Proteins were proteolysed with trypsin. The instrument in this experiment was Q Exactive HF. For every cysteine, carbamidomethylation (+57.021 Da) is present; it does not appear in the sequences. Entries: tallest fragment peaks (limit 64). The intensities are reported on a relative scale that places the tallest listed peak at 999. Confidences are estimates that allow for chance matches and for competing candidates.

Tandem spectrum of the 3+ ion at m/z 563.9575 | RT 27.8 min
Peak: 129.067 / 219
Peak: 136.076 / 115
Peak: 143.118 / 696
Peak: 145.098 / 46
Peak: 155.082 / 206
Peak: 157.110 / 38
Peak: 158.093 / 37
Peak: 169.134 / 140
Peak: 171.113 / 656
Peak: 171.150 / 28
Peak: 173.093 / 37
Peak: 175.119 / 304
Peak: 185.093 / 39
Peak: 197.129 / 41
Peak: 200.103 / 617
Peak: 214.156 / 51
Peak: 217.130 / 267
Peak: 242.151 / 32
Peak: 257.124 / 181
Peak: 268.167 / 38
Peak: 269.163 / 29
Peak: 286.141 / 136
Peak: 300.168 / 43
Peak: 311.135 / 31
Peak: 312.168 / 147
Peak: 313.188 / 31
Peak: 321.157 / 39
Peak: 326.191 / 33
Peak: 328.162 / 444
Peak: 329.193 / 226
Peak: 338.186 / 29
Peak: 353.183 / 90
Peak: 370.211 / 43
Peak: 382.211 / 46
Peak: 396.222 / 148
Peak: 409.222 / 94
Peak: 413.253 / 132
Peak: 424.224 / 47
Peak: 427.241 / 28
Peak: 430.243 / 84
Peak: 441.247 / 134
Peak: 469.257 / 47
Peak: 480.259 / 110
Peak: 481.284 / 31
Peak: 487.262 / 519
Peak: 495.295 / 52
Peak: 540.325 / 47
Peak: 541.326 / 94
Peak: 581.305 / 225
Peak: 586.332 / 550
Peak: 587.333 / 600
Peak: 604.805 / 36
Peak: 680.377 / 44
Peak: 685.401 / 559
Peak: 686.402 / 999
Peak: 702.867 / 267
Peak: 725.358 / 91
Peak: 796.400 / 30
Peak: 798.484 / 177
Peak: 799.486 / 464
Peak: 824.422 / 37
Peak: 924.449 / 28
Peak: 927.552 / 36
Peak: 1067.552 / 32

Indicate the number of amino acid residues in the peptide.
It contains 15 residues.

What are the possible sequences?
VADPVQRDEVTAAYR
Est. probability: 0.99
Also possible: none in contention

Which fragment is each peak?
a2 143.118, b2 171.113, y1 175.119, y12(2+) 702.867, y5 581.305, b3 286.141, immonium Y 136.076, y4 480.259, y3 409.222, internal PVQRDE 725.358, y6 680.377, y2-17 321.157, y1-18 157.110, y1-17 158.093, y10(2+) 604.805, y2 338.186, y8 924.449
Probably mixed in: AGAQIVVGTPGR (2+), giving b2 129.067, b3 200.103, b4 328.162, y3 329.193, y4 430.243, b5 441.247, y5 487.262, y6 586.332, y7 685.401, y8 798.484